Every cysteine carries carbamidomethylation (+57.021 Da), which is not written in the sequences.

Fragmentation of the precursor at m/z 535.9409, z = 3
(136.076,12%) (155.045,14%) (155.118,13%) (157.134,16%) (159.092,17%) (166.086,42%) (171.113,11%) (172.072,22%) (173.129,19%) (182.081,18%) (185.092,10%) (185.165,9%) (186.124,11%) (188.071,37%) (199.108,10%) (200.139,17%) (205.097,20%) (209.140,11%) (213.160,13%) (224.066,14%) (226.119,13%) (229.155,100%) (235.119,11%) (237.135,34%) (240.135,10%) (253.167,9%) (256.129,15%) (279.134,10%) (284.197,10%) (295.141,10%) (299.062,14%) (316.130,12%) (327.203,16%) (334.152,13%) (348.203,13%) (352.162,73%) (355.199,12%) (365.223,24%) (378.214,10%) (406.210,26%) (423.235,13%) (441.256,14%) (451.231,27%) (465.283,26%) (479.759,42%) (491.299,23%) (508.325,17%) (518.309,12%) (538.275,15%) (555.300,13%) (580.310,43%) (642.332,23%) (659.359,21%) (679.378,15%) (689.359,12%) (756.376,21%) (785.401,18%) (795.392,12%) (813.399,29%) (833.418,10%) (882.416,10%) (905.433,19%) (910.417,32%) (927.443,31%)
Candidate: GNLRNSNGNVDVHPL, probability 0.99
Modified residues: none
Elemental formula: C66H108N24O23
Monoisotopic mass: 1604.8019 Da
Share of listed intensity explained: 43%
Backbone bonds with an ion: 10 of 14
Protein's organism: Caenorhabditis elegans
Neutral mass: 1604.801 Da
Residues the ladder does not order: G1-N2, L3-R4, V12-H13, P14-L15
Annotated peaks: 155.045 is b2-NH3, 172.072 is b2, 229.155 is y2, 348.203 is y3-H2O, 352.162 is int DVH, 441.256 is b4, 451.231 is int VDVH, 465.283 is y4, 538.275 is b5-NH3, 555.300 is b5, 580.310 is y5, 642.332 is b6, 679.378 is y6, 756.376 is b7, 785.401 is a8, 795.392 is b8-H2O, 813.399 is b8, 833.418 is y8-NH3, 910.417 is b9-NH3, 927.443 is b9

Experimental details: Organism(s): Caenorhabditis elegans. The sample: strain: syp-4::ha(ie29); gfp::cosa-1(meIs8); genotype: HA-tagged SYP-4, GFP-tagged COSA-1; material: meiotic nuclei from germline; time: young adult (48 hours after L1); medium: peptone-enriched nematode growth medium with E. coli OP50; treatment: bait: anti-HA antibody (SYP-4::HA); extract: anti-HA immunoprecipitation, in-gel digestion. Proteolysis: chymotrypsin.